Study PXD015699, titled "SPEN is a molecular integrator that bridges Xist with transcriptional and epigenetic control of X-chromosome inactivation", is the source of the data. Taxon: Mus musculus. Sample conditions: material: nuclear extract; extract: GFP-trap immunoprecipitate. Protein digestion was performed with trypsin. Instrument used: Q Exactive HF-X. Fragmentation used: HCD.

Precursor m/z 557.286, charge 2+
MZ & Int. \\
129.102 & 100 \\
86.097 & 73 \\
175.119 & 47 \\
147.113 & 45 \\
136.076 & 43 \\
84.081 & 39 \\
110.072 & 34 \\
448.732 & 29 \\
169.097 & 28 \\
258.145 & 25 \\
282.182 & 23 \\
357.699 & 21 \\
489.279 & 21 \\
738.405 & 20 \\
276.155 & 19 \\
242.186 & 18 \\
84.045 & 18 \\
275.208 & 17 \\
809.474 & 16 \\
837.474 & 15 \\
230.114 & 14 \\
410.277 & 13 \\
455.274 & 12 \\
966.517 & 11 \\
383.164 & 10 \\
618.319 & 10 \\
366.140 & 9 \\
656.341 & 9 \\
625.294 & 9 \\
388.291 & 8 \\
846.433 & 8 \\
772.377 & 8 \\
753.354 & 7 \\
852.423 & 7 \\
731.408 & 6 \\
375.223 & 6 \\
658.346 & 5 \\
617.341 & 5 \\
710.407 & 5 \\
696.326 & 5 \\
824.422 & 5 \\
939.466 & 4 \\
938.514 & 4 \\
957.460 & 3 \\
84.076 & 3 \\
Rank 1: (pyro)-QRDLEGAVSR [0.99]
Modified residues: cyclisation to pyroglutamate on the N-terminus
Monoisotopic mass: 1112.5574 Da
Protein's organism: Mus musculus
Precursor neutral mass: 1112.557 Da
Order taken from the database: Q1-R2, G6-A7
Fragment annotation:
84.045 → a1
86.097 → imm(L/I)
175.119 → y1
258.145 → int(AVS)
366.140 → b3-NH3
383.164 → b3
489.279 → y5
618.319 → y6
625.294 → b5
731.408 → y7
753.354 → b7
846.433 → y8
852.423 → b8